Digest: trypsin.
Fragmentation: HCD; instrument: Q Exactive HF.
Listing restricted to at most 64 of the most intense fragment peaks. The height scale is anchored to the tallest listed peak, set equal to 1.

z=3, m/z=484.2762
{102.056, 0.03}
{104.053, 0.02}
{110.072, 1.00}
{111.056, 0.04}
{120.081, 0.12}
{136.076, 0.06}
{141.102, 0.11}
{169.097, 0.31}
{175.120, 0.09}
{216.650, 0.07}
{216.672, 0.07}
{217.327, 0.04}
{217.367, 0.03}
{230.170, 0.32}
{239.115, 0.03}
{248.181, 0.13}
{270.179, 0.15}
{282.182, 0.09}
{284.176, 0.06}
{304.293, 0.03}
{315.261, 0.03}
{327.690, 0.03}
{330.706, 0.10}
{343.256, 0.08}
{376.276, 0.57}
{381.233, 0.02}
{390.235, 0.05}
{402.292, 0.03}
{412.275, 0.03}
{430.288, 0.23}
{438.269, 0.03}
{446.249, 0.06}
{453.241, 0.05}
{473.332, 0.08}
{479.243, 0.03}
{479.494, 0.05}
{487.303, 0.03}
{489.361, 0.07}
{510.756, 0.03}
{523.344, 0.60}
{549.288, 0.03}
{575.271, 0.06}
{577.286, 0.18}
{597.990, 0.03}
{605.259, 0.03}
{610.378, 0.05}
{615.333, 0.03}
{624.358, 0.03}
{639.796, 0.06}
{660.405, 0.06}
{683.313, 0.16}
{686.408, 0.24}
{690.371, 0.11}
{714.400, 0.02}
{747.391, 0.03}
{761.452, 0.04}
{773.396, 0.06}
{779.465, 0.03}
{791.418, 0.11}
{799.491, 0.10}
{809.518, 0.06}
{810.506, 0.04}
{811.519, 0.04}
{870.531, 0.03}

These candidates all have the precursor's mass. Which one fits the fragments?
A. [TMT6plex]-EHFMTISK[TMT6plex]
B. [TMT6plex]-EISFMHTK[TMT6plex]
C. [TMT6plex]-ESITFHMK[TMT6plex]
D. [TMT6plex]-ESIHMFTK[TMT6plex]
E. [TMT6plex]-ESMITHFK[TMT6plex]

Candidate E, [TMT6plex]-ESMITHFK[TMT6plex]. The counts of b and y ions that match are 1 for A, 1 for B, 2 for C, 2 for D and 10 for E.

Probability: 99%
Peak labels: 110.072 imm H, 523.344 y2, 376.276 y1, 230.170 tag ion, 577.286 b3, 120.081 imm F, 690.371 b4, 791.418 b5, 330.706 y3^2, 660.405 y3, 446.249 b2, 761.452 y4, 239.115 internal-TH, 102.056 imm E, 549.288 a3, 381.233 y4^2, 104.053 imm M
Probably mixed in: [TMT6plex]-VGDNVLHLAQR, charge 3, m/z 484.28; its peaks: 175.120 y1, 487.303 y4, 615.333 b4, 624.358 y5, 714.400 b5